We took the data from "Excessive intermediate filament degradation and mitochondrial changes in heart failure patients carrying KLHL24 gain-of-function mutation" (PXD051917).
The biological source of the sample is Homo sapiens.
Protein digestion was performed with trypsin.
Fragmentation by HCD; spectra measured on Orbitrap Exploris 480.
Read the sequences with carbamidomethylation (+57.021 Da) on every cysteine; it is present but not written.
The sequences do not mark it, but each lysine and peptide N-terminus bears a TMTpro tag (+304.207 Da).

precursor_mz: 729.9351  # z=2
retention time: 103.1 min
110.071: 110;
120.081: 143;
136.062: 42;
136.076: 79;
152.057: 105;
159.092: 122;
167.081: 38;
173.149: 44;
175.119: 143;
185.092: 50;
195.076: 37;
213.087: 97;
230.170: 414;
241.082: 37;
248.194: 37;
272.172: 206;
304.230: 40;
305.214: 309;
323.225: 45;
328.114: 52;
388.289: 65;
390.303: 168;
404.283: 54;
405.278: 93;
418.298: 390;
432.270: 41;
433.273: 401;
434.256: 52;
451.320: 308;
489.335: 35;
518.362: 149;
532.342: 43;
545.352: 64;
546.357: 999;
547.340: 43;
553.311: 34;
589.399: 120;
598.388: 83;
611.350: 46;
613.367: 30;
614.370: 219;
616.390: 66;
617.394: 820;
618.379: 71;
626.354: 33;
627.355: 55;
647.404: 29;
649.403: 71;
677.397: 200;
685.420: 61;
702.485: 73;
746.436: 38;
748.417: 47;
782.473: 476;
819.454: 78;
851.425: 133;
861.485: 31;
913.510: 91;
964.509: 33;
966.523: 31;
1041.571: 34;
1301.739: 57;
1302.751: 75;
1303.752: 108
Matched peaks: 451.320 (y1 +K) | 598.388 (y2 +F) | 685.420 (y3 +S) | 782.473 (y4 +P) | 913.510 (y5 +M) | 1041.571 (y6 +Q) | 418.298 (b1 +L) | 546.357 (b2 +Q) | 677.397 (b3 +M) | 861.485 (b5 +PS) | 390.303 (a1) | 518.362 (a2) | 649.403 (a3) | 120.081 (F immonium) | 305.214 (tag ion)
First choice: LQMPSFK, probability 99%
Molecular formula: C55[13C]14H113N11[15N]4O16S
Calculated mass: 1457.8562 Da
Precursor error: -0.3 ppm
Bonds covered: 6 of 6
Protein's organism: Homo sapiens
Measured neutral mass: 1457.856 Da